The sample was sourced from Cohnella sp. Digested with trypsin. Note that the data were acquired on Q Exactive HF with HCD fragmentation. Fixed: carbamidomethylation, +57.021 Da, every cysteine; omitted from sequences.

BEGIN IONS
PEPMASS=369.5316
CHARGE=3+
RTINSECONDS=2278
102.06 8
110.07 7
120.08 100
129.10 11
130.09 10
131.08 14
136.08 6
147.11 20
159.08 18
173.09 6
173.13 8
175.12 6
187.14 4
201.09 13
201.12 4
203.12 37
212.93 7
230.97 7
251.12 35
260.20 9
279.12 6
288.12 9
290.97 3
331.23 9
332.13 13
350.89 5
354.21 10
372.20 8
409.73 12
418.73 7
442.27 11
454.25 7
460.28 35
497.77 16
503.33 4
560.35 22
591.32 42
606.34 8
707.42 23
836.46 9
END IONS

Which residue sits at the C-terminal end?
Arginine [R].

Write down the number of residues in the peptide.
Residue count: 9.

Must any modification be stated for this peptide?
No, nothing to report.

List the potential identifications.
LSYHANVFR (confidence 95%)

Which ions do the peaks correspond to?
120.08: Imm-F
251.12: b4^2
173.13: a2
372.20: y6^2
606.34: y5
110.07: Imm-H
175.12: y1
136.08: Imm-Y
201.12: b2

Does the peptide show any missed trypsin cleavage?
Count: 0.

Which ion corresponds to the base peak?
That's Imm-F at m/z 120.08, in other words the immonium ion of phenylalanine.